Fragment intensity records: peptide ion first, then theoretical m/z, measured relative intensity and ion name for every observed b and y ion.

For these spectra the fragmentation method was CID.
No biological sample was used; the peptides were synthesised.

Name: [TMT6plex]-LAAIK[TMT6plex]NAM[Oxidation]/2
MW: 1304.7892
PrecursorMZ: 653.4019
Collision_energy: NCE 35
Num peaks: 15
343.254 250 b1
414.291 190 b2
478.339 210 b5^2+
482.278 20 y7^2+
485.328 190 b3
535.360 410 b6^2+
570.879 999 b7^2+
598.413 210 b4
708.391 120 y4
821.475 100 y5
892.512 150 y6
955.670 50 b5
963.549 260 y7
1069.713 20 b6
1140.750 20 b7

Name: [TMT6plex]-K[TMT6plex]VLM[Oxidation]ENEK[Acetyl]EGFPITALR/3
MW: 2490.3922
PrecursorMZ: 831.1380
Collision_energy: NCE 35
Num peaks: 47
288.203 20 y2
294.218 50 b1^2+
335.716 20 y6^2+
343.752 70 b2^2+
359.240 50 y3
400.294 150 b3^2+
409.250 10 y7^2+
460.288 120 y4
473.812 60 b4^2+
502.282 10 y9^2+
538.333 120 b5^2+
573.372 60 y5
587.428 160 b1
595.354 240 b6^2+
651.856 50 y11^2+
659.876 420 b7^2+
670.425 999 y6
686.497 80 b2
708.878 40 y12^2+
744.928 390 b8^2+
773.399 50 y13^2+
799.581 500 b3
809.450 160 b9^2+
817.493 150 y7
837.960 140 b10^2+
874.515 849 y8
903.459 50 y15^2+
911.495 629 b11^2+
946.616 60 b4
952.993 20 y16^2+
960.021 50 b12^2+
1003.557 569 y9
1016.563 110 b13^2+
1067.087 20 b14^2+
1075.659 60 b5
1102.605 40 b15^2+
1159.148 120 b16^2+
1173.663 280 y10
1189.702 50 b6
1302.705 100 y11
1318.744 60 b7
1416.748 60 y12
1488.850 20 b8
1545.791 40 y13
1674.914 10 b10
1692.826 10 y14
1821.982 10 b11

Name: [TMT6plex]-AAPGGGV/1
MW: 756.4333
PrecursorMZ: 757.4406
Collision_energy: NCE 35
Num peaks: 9
289.151 10 y4
301.207 370 b1
372.244 999 b2
386.203 230 y5
457.241 220 y6
469.297 30 b3
526.319 90 b4
583.340 160 b5
640.362 220 b6

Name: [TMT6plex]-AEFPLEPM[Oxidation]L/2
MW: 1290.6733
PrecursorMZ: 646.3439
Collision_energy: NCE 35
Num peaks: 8
279.137 20 y2
376.190 759 y3
505.233 30 y4
577.318 60 b3
618.317 50 y5
715.370 50 y6
787.455 60 b5
916.498 999 b6

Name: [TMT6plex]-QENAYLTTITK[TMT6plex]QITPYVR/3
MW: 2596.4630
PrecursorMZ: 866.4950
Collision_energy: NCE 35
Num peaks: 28
358.229 111 b1
487.271 222 b2
534.303 444 y4
601.314 222 b3
617.379 111 y8^2+
635.351 333 y5
667.903 111 y9^2+
672.351 444 b4
724.445 333 y10^2+
748.435 222 y6
774.969 333 y11^2+
825.493 333 y12^2+
835.415 999 b5
876.494 111 y7
882.035 111 y13^2+
925.525 777 b12^2+
948.499 333 b6
963.567 333 y14^2+
982.067 222 b13^2+
999.085 222 y15^2+
1032.591 999 b14^2+
1049.547 111 b7
1056.107 555 y16^2+
1120.628 333 y17^2+
1162.649 222 b16^2+
1212.183 444 b17^2+
1233.752 111 y8
1334.799 222 y9

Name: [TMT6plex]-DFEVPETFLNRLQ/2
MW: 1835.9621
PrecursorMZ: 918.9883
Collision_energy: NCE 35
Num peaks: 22
345.197 170 b1
416.262 10 y3
492.266 110 b2
530.305 20 y4
621.308 899 b3
643.389 30 y5
720.377 639 b4
789.412 380 b11^2+
790.457 50 y6
817.429 30 b5
845.954 160 b12^2+
891.505 220 y7
946.472 140 b6
1020.547 30 y8
1047.520 50 b7
1117.600 999 y9
1194.588 60 b8
1216.668 280 y10
1307.672 50 b9
1345.711 80 y11
1421.715 30 b10
1492.779 170 y12

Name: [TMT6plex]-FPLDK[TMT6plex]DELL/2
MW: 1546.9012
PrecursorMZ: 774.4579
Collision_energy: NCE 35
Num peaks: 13
377.239 390 b1
474.291 10 b2
530.334 40 b5^2+
586.342 100 y8^2+
587.375 110 b3
587.847 999 b6^2+
652.369 589 b7^2+
702.402 649 b4
708.911 589 b8^2+
846.513 619 y5
961.540 70 y6
1074.624 30 y7
1171.677 919 y8

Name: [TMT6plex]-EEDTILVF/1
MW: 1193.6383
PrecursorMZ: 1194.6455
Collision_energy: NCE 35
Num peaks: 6
488.255 30 b2
603.282 190 b3
704.330 130 b4
817.414 330 b5
930.498 719 b6
1029.567 999 b7

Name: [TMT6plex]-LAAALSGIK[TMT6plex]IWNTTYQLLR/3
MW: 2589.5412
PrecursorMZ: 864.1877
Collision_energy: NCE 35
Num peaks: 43
288.203 16 y2
343.254 254 b1
401.287 48 y3
414.291 174 b2
447.756 16 y7^2+
485.328 143 b3
529.346 48 y4
556.366 238 b4
597.817 63 y9^2+
642.426 745 b9^2+
654.359 48 y10^2+
669.450 174 b5
692.409 111 y5
698.968 460 b10^2+
756.482 190 b6
792.008 349 b11^2+
793.457 222 y6
813.503 365 b7
832.988 729 y11^2+
849.029 999 b12^2+
889.530 111 y12^2+
894.504 159 y7
899.553 127 b13^2+
918.041 143 y13^2+
926.587 95 b8
950.077 127 b14^2+
961.557 349 y14^2+
1008.547 238 y8
1018.099 365 y15^2+
1031.609 63 b15^2+
1053.617 333 y16^2+
1089.136 491 y17^2+
1095.638 254 b16^2+
1124.654 856 y18^2+
1152.180 285 b17^2+
1194.627 428 y9
1208.722 571 b18^2+
1283.845 16 b9
1307.711 206 y10
1396.929 32 b10
1664.969 48 y11
1835.074 16 y13
1922.106 16 y14